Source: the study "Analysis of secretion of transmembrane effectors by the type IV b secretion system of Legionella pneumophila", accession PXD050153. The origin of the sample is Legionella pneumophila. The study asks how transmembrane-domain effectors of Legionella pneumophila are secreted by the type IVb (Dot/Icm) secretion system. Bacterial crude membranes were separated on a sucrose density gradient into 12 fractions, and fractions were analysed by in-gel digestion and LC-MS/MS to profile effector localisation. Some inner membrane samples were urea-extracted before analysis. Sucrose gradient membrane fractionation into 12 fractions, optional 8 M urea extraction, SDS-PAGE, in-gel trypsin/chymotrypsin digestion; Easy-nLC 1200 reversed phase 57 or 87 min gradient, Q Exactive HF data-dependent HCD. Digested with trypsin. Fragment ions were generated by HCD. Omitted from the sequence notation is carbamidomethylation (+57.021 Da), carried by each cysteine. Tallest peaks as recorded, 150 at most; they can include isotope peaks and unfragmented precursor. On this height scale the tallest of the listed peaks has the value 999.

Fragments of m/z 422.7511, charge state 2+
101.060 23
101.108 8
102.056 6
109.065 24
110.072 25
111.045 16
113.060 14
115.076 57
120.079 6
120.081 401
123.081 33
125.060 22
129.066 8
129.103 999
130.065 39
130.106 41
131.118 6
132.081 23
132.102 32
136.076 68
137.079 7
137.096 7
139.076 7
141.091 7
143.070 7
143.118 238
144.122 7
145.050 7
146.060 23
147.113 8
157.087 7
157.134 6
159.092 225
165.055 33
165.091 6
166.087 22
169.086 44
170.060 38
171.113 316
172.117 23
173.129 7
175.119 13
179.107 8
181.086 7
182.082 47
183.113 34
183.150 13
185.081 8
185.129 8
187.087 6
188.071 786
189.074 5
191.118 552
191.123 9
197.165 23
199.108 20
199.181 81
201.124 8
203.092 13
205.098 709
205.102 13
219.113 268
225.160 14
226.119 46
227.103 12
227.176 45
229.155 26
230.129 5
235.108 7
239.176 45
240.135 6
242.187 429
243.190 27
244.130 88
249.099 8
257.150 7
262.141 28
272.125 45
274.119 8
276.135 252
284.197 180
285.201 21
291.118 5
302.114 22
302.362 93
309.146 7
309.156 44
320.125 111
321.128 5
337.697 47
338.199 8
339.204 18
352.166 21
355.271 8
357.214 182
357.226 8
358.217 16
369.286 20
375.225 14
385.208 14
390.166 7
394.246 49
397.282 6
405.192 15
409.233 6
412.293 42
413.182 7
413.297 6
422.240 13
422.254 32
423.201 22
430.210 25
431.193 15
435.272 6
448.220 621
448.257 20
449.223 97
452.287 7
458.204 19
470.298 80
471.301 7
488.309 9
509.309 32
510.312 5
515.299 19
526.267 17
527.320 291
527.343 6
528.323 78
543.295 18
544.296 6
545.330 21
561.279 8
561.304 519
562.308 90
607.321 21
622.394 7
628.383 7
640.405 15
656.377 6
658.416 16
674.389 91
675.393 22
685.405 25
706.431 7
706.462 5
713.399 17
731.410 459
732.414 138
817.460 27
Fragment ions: 205.10 (y1 +W) | 320.13 (y2 +D) | 448.22 (y3 +K) | 561.30 (y4 +I) | 674.39 (y5 +I) | 337.70 (y5^2) | 731.41 (y6 +G) | 171.11 (b2 +LG) | 284.20 (b3 +I) | 397.28 (b4 +I) | 640.41 (b6 +KD) | 187.09 (y1-H2O) | 302.11 (y2-H2O) | 430.21 (y3-H2O) | 431.19 (y3-NH3) | 543.30 (y4-H2O) | 656.38 (y5-H2O) | 713.40 (y6-H2O) | 622.39 (b6-H2O) | 143.12 (a2) | 369.29 (a4) | 355.27 (IIK internal) | 357.21 (IKD internal) | 412.29 (GIIK internal) | 470.30 (IIKD internal) | 101.11 (imm. K) | 159.09 (imm. W) | 144.12 (a2 isotope) | 172.12 (b2 isotope) | 285.20 (b3 isotope) | 321.13 (y2 isotope) | 338.20 (y5^2 isotope) | 358.22 (IKD internal isotope) | 413.30 (GIIK internal isotope) | 449.22 (y3 isotope) | 471.30 (IIKD internal isotope) | 544.30 (y4-H2O isotope) | 562.31 (y4 isotope) | 675.39 (y5 isotope) | 732.41 (y6 isotope)
Possible identities:
#1 LGIIKDW	0.99
PTMs: none | Calculated mass: 843.4854 Da | Matched intensity: 42% | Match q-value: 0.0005 | Neutral mass: 843.488 Da | Peptide ends: one end was not made by the enzyme | Residues the ladder does not order: none